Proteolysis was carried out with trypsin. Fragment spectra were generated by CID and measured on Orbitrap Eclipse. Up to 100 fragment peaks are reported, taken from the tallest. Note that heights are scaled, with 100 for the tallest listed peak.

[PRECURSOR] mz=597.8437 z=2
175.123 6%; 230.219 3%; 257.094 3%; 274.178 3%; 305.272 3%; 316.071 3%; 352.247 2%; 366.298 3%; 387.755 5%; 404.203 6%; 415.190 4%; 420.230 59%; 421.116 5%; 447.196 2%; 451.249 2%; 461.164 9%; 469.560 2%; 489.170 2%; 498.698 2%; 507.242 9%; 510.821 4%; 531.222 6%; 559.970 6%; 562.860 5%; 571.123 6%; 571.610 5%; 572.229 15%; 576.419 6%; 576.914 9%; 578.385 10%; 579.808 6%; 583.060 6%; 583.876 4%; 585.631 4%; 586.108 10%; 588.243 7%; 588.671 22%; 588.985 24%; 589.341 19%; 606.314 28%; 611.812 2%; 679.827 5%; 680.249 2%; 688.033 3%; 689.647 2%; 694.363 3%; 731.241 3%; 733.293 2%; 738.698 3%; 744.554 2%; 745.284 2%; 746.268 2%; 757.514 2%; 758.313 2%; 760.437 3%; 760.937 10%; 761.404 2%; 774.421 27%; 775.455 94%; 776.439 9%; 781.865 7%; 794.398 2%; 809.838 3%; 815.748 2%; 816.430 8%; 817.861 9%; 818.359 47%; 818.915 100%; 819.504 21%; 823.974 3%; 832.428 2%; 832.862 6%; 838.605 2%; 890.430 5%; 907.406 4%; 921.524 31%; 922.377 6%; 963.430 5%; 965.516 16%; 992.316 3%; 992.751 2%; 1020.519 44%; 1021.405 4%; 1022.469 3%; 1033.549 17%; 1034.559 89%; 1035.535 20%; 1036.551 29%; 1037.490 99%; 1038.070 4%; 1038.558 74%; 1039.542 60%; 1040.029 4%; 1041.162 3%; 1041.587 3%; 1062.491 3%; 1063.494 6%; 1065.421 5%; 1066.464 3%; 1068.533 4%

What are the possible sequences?
(tmtpro)-DSVPAFVR (0.99)

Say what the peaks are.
{"y7": 775.46, "b1": 420.23, "b6": 921.52, "b3": 606.31, "b5": 774.42, "y5": 589.34, "y1": 175.12, "y2": 274.18}